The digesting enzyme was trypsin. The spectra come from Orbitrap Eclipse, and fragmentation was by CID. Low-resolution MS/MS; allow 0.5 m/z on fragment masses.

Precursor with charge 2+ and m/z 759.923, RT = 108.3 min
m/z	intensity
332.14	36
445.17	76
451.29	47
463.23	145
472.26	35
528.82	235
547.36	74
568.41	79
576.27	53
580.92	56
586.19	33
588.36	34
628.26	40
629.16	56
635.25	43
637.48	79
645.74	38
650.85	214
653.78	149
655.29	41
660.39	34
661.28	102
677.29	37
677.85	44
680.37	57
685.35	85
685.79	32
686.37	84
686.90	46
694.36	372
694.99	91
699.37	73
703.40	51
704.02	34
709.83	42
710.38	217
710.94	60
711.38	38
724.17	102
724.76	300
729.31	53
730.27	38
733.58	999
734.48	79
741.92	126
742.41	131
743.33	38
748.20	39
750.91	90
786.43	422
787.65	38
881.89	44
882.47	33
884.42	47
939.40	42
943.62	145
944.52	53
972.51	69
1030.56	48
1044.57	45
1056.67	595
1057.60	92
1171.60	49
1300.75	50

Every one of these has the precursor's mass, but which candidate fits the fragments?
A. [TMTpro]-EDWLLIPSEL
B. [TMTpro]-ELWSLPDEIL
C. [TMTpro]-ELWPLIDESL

C fits best. Ion types: b and y; matched: 2 for A, 7 for B and 10 for C.

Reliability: firm
Peak assignments: 445.17 [y4-H2O]; 463.23 [y4]; 547.36 [b2]; 576.27 [y5]; 733.58 [b3]; 734.48 [b3 13C]; 750.91 [precursor-H2O²⁺]; 786.43 [y7]; 943.62 [b5]; 944.52 [b5 13C]; 972.51 [y8]; 1056.67 [b6]; 1057.60 [b6 13C]; 1171.60 [b7]; 1300.75 [b8]